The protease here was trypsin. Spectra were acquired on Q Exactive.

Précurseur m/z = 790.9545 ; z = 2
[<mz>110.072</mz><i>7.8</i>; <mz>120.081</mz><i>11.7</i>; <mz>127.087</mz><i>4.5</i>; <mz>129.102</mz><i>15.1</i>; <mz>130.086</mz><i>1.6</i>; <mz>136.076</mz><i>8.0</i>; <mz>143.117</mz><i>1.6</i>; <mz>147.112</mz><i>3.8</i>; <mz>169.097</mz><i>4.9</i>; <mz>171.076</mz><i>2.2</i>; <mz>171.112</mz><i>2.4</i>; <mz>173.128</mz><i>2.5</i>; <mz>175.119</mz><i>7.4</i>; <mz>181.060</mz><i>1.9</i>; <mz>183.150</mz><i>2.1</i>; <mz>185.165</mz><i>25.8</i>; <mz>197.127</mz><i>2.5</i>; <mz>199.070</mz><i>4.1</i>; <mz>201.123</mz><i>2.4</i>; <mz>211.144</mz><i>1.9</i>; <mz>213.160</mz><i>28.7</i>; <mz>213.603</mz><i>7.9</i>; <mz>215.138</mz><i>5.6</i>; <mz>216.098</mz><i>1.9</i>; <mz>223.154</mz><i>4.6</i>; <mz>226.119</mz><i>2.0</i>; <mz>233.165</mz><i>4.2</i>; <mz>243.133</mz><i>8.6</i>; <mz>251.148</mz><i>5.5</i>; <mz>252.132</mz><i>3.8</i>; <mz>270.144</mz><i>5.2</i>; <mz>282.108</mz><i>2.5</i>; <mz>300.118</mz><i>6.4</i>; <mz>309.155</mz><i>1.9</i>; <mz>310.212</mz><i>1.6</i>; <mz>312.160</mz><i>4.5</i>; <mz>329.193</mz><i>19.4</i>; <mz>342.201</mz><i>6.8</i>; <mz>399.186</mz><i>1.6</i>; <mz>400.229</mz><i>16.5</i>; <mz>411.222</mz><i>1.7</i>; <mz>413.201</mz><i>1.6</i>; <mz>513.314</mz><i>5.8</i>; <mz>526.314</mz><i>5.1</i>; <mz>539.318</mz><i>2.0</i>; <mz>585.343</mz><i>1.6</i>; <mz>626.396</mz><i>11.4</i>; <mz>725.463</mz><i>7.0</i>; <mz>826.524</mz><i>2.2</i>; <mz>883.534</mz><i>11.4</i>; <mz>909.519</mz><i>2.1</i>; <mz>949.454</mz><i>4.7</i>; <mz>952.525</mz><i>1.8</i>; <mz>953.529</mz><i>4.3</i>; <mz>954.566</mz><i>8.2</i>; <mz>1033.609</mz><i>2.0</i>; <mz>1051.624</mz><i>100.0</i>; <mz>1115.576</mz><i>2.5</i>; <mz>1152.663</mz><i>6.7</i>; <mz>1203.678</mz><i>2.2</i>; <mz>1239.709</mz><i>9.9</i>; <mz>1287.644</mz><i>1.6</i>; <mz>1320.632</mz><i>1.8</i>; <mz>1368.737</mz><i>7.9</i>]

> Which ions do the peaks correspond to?
175.119 y1 +R | 329.193 y3 +PG | 400.229 y4 +A | 513.314 y5 +L | 626.396 y6 +L | 725.463 y7 +V | 883.534 y9 +GT | 954.566 y10 +A | 1051.624 y11 +P | 526.314 y11^2 | 1152.663 y12 +T | 1239.709 y13 +S | 1368.737 y14 +E | 213.160 b2 +VL | 342.201 b3 +E | 1033.609 y11-H2O | 411.222 b4-H2O | 185.165 a2 | 169.097 internal PA | 173.128 internal TV-CO | 201.123 internal TV | 215.138 internal LE-CO | 226.119 internal PAG | 243.133 internal LE | 252.132 internal TPA-H2O | 270.144 internal TPA | 539.318 internal PAGTVL

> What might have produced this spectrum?
VLESTPAGTVLLAPGR, probability 0.99

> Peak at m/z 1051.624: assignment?
For m/z 1051.624, the assignment is y11: the last 11 residues (PAGTVLLAPGR), charge 1+.